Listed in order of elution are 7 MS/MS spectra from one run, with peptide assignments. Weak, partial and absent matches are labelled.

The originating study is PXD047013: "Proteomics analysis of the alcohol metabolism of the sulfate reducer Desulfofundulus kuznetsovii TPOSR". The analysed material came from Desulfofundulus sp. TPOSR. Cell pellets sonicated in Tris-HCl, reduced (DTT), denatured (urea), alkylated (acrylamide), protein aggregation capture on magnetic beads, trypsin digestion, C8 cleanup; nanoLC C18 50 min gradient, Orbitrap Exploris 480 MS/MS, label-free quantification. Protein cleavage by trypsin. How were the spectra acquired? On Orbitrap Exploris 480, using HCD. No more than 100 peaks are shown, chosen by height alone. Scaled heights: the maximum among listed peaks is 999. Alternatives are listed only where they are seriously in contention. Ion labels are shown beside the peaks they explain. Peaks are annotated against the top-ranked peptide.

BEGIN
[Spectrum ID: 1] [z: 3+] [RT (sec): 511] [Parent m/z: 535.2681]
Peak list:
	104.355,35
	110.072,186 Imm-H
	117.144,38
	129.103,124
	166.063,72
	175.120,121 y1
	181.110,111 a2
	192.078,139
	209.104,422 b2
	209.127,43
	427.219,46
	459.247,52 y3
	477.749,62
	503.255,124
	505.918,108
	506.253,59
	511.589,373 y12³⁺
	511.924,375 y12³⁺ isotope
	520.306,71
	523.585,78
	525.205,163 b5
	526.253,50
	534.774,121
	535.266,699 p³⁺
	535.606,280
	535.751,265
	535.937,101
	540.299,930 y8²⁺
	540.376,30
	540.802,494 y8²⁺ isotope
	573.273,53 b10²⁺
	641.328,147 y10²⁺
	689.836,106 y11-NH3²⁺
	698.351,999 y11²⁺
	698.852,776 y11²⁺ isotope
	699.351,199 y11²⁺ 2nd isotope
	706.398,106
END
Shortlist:
1. AHNSDVREVHFHR: probable, 90%

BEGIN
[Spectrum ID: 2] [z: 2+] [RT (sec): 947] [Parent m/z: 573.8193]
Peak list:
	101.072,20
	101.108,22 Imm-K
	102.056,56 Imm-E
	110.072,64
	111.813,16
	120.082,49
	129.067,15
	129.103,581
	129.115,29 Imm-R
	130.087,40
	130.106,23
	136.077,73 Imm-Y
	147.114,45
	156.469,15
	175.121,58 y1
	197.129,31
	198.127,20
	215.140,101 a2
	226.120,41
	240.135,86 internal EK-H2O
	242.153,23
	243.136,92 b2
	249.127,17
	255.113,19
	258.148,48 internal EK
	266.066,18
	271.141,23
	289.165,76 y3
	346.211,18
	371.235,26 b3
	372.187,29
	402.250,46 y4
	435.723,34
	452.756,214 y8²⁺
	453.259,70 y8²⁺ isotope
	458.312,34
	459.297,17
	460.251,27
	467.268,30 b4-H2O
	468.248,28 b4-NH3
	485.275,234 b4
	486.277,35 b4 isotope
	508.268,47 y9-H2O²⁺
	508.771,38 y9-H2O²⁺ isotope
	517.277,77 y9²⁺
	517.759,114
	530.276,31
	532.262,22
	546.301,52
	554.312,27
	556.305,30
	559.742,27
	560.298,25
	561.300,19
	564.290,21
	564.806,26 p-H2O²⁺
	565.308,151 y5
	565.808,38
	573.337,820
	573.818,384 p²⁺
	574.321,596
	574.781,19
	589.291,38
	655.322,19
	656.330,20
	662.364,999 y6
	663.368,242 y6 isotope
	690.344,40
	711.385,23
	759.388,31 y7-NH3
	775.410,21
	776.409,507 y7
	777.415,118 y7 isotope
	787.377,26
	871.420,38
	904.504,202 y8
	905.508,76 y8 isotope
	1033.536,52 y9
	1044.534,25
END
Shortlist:
1. IEKNPYLGGR: secure, 99%

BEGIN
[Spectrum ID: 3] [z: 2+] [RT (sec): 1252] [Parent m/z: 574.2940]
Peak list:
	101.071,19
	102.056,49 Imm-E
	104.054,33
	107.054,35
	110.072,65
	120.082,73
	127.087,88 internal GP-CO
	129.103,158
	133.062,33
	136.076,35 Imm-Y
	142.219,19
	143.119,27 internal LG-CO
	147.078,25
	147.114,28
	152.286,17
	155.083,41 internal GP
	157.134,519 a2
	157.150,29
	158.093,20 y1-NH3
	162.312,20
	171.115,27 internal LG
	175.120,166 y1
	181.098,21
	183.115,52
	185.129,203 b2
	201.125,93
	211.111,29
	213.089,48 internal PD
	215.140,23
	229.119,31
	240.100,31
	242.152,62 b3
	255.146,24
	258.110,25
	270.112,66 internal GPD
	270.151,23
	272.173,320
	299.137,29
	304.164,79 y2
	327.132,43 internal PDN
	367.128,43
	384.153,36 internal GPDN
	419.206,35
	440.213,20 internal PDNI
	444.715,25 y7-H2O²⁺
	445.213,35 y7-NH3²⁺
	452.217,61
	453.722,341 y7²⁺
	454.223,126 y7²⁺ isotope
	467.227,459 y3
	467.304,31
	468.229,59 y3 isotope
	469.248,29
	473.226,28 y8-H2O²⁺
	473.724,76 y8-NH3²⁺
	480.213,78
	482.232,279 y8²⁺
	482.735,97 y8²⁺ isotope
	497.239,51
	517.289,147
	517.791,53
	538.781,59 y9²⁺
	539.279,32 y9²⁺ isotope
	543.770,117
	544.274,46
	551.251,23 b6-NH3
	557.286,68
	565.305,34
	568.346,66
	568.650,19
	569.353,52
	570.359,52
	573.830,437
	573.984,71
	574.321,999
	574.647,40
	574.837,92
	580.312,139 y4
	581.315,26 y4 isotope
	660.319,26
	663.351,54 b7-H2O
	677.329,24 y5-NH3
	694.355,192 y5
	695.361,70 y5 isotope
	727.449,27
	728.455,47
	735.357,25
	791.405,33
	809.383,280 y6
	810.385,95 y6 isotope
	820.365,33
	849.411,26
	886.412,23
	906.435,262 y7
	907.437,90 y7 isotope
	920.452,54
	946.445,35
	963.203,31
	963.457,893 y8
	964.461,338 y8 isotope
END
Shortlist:
1. ALGPDNIYER: secure, 99%

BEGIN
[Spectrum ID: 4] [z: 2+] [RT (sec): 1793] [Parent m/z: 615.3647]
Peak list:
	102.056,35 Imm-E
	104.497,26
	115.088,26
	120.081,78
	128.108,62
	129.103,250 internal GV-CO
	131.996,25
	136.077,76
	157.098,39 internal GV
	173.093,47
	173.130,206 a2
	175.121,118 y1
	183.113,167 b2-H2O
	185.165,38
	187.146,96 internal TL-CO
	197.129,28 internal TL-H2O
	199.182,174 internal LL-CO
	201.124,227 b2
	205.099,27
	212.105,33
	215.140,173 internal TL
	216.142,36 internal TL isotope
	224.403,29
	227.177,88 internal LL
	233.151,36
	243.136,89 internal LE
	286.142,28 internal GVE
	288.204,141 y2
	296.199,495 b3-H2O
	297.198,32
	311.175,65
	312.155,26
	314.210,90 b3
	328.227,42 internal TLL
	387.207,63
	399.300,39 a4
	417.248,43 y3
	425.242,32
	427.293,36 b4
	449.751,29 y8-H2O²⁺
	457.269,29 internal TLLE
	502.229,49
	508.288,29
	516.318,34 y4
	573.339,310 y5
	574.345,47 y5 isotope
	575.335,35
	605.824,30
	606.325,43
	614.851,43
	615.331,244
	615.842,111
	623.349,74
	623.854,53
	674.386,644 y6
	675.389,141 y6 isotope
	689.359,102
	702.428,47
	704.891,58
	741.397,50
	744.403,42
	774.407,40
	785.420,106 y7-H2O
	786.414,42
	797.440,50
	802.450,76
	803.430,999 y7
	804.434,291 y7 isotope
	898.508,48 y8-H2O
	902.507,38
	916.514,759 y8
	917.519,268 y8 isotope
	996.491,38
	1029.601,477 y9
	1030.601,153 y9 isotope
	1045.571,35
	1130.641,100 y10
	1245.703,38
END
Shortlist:
1. VTLLETGVEIR: secure, 99%

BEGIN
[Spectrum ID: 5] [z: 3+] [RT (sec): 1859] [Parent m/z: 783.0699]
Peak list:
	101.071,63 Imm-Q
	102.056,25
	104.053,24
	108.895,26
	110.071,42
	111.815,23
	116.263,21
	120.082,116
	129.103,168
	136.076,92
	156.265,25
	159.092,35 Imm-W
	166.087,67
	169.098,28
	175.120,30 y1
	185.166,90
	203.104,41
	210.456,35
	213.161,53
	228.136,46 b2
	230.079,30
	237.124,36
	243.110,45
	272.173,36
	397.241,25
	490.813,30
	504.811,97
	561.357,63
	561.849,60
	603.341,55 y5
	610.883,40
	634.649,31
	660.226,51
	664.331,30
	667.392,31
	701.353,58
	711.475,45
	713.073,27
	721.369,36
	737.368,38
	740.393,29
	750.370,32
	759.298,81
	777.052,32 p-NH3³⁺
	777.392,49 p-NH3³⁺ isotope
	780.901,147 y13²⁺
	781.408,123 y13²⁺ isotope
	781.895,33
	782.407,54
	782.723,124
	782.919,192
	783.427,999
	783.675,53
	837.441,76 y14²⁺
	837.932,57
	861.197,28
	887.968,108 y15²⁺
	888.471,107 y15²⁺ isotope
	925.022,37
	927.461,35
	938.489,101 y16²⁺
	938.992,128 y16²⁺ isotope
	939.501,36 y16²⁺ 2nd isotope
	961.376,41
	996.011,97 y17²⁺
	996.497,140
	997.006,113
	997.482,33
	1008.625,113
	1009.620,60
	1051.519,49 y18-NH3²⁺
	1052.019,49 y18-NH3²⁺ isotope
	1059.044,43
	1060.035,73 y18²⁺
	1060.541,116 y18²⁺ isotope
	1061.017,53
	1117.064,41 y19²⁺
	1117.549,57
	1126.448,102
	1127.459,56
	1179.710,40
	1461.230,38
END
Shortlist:
1. INQDTTISQQLSLWDQRGSR at M+1: favoured, 70%
2. INQDTTISQQISLWDQRGSR at M+1: outside chance, 30%

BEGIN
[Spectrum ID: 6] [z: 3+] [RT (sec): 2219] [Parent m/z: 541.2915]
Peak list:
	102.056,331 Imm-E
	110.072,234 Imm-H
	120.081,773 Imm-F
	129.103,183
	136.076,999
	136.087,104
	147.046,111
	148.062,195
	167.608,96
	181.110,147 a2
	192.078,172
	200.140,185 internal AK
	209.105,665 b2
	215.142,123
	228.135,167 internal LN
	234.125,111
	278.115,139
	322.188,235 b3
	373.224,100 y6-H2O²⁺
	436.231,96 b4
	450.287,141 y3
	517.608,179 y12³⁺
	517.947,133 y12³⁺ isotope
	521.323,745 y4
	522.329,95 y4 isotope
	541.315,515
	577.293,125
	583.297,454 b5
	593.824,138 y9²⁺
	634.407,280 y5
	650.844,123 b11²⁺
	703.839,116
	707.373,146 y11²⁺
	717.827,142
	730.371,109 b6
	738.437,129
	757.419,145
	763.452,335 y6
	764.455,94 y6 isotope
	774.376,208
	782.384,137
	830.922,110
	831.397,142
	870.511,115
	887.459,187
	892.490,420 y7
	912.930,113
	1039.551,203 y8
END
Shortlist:
1. AHLNFFEEIAKFR: secure, 99%

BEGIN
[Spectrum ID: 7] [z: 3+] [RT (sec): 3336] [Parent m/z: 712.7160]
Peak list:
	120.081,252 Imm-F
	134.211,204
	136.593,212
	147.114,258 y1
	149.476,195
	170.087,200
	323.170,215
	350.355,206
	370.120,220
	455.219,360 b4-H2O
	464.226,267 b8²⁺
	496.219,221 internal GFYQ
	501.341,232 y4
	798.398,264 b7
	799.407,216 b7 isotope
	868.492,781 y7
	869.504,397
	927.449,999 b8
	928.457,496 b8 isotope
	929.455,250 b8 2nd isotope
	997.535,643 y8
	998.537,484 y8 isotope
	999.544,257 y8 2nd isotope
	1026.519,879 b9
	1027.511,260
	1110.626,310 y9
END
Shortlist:
1. KNTEPLDEVIEGFYQLIK: probable, 90%